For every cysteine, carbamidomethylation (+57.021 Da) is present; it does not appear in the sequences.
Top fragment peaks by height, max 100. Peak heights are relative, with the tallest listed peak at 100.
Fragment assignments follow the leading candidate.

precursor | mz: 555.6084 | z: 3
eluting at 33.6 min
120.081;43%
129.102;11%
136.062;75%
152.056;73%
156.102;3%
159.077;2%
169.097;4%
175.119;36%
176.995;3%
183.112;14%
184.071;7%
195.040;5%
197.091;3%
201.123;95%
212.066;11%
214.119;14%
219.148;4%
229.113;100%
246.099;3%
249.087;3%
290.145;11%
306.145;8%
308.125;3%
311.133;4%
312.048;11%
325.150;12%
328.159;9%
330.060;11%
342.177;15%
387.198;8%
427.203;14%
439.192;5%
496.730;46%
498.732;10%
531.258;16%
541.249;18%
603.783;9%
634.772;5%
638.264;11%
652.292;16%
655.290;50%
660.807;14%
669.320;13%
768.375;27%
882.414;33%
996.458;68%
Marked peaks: 175.119 -> y1 +R, 290.145 -> y2 +D, 427.203 -> y3 +H, 541.249 -> y4 +N, 655.290 -> y5 +N, 768.375 -> y6 +L, 882.414 -> y7 +N, 996.458 -> y8 +N, 498.732 -> y8(2+), 669.320 -> y11(2+) +NNL, 638.264 -> y5-NH3, 603.783 -> y10-NH3(2+), 660.807 -> y11-NH3(2+), 201.123 -> a2, 214.119 -> internal-VN, 328.159 -> internal-VNN, 342.177 -> internal-NNL
Candidate peptides:
- VEVNNLNNLNNHDR, 0.99
Monoisotopic mass: 1663.8026 Da | Error: +0.4 ppm | Share of listed intensity explained: 47% | Bond coverage: 9 of 13 | Protein: Eukaryotic translation initiation factor 4E-binding protein 2 (EIF4EBP2, Q13542) | Position in protein: 93-106 | Stretches of unproven order: V1-V3, N4-L6

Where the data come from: Sample organism: Homo sapiens. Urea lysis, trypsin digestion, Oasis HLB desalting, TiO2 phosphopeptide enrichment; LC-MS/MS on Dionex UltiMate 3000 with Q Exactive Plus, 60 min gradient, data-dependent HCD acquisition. Sample conditions: material: cancer cell line. The proteins underwent trypsin digestion. The instrument in this experiment was Q Exactive Plus.